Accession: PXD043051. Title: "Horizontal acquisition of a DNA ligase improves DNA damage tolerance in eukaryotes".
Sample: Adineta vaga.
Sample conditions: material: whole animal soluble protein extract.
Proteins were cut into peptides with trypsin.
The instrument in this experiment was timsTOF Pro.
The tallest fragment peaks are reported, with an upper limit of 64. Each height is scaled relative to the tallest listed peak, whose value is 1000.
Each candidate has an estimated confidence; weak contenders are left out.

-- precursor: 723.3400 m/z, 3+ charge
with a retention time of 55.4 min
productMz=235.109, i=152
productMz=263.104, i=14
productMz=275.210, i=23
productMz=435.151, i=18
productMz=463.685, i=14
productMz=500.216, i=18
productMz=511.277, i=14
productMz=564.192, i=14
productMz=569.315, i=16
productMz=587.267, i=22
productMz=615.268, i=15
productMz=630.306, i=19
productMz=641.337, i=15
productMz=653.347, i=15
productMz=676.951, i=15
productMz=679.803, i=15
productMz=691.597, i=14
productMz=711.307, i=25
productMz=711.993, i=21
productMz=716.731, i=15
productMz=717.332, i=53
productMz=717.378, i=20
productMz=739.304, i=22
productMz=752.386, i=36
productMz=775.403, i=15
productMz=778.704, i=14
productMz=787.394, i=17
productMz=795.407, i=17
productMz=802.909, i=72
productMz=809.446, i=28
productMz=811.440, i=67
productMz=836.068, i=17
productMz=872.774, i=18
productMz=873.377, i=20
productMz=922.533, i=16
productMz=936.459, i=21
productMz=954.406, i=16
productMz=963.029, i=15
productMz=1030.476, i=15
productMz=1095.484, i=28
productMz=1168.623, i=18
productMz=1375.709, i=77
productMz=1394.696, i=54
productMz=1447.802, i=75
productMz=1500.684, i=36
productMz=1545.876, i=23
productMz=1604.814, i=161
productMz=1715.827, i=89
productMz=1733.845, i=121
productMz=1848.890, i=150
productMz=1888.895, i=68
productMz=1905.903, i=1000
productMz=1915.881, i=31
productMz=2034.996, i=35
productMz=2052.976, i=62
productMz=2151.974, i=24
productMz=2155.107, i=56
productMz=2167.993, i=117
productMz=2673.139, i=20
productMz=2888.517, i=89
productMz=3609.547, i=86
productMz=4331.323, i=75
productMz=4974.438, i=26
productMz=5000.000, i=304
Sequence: DFGDETQAHDQLLEYMKK, 0.99
PTMs: none | Molecular formula: C94H142N24O33S | Explained intensity: 61% | Bonds covered: 10 of 17 | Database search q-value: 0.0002 | Stretches of unproven order: A8-L12, L13-E14, Y15-M16
Identified fragments: 235.11 (a2+), 263.10 (b2+), 275.21 (y2+), 435.15 (b4+), 564.19 (b5+), 569.32 (y4+), 717.33 (prec-H2O+++), 752.39 (y12++), 802.91 (y13++), 811.44 (y6+), 873.38 (b15-NH3++), 1375.71 (y11+), 1604.81 (y13+), 1715.83 (y14-H2O+), 1733.85 (y14+), 1848.89 (y15+), 1888.90 (y16-NH3+), 1905.90 (y16+), 2052.98 (y17+), 2167.99 (prec+)